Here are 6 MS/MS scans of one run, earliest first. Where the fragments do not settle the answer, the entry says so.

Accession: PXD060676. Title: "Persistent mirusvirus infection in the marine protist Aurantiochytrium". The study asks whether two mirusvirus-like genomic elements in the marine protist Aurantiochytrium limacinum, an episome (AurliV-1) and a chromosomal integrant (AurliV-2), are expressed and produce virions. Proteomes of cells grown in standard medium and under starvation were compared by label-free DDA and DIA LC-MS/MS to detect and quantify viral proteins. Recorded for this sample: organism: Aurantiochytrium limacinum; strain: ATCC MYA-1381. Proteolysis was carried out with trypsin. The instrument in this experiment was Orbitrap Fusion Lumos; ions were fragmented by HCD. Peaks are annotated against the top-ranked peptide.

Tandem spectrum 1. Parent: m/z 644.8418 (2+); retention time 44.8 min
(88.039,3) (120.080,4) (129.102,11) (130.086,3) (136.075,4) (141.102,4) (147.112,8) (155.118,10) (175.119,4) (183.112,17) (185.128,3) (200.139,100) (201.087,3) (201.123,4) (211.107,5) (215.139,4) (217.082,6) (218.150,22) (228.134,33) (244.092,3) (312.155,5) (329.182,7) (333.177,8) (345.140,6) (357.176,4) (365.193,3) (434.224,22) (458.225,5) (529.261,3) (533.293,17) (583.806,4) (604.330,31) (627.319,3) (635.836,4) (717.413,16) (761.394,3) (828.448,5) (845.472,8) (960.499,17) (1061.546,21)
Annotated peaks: no assignments
First choice: none found

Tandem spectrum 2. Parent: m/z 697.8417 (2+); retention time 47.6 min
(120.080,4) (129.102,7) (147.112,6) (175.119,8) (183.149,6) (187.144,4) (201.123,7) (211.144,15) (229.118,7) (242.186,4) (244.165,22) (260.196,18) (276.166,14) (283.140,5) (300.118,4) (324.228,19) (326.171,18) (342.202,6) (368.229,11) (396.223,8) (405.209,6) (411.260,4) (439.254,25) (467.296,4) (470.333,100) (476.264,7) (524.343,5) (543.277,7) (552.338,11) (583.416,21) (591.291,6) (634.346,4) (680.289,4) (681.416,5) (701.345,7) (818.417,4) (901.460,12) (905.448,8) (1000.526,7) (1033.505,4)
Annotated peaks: y1 175.12, y4 476.26, y5 591.29, y7 818.42, y8 905.45, y9 1033.51, a2 187.14
First choice: LTM[Oxidation]QSNIDGMLR (0.90)

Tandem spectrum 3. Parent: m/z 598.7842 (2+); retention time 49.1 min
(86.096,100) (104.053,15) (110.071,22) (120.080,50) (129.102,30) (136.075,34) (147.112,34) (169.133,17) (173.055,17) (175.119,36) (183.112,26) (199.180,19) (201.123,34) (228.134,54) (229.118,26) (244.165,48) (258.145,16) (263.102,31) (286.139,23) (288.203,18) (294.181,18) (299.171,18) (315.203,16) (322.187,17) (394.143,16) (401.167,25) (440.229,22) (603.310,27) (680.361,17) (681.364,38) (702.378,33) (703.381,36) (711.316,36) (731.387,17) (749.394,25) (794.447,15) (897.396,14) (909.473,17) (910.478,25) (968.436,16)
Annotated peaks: y1 147.11, y6 711.32, y7 897.40, y8 968.44, b2 228.13, b3 299.17, y1-18 129.10, immonium L/I 86.10, immonium M 104.05
First choice: LNAWSQSMMK with an M+1 precursor (0.75)

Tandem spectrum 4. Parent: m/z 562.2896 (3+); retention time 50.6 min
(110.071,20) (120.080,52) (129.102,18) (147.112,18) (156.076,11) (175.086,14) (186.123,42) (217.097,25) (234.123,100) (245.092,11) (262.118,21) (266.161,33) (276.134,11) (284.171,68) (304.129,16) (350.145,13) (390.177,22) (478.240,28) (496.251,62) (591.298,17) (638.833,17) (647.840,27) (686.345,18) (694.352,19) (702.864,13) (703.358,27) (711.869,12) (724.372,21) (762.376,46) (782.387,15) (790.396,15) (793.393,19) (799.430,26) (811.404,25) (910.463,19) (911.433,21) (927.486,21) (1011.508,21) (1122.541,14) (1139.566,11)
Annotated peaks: y1 147.11, y2 284.17, y4 496.25, y10^2 591.30, y11^2 647.84, y12^2 711.87, b2 262.12, b3 390.18, y1-18 129.10, y2-18 266.16, y4-18 478.24, y11-18^2 638.83, y12-18^2 702.86, y12-17^2 703.36, b2-17 245.09, a2 234.12, int. FQ 276.13, int. PDH 350.15, immonium H 110.07, immonium F 120.08
First choice: NFQLVDSLRDPDHK with an M+1 precursor (0.90)

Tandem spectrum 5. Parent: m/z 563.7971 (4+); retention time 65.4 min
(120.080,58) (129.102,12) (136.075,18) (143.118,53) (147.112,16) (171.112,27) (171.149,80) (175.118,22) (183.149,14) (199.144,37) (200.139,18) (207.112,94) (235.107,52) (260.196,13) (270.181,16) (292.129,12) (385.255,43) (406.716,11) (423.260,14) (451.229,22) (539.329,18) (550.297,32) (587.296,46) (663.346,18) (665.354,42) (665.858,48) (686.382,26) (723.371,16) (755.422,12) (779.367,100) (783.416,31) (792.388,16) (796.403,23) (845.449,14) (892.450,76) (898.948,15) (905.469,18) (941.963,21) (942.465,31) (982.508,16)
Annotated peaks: y1 147.11, y2 260.20, y3 423.26, y7 845.45, y8 982.51, y11^2 665.35, y13^2 796.40, y16^2 941.96, b2 199.14, b3 270.18, y1-18 129.10, b14-18^2 723.37, a2 171.15, int. SGF 292.13, immonium F 120.08, immonium Y 136.08, y11^2 iso1 665.86, y16^2 iso1 942.47
First choice: VVAVSGFFDPLHHGHIDYLK with an M+1 precursor (0.99)

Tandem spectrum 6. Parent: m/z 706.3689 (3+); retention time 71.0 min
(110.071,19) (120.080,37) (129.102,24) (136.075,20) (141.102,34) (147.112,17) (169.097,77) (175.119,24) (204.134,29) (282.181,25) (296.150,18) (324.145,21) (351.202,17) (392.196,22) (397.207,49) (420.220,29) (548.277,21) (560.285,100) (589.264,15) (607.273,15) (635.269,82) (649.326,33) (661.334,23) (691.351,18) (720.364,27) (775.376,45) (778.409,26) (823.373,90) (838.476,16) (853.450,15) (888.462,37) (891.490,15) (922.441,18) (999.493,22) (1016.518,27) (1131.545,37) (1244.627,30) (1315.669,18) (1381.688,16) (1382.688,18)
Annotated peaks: y1 175.12, y5 649.33, y6 720.36, y8 888.46, b4 548.28, immonium Y 136.08
First choice: VEYRQPAGRTAPAALETMR (0.90)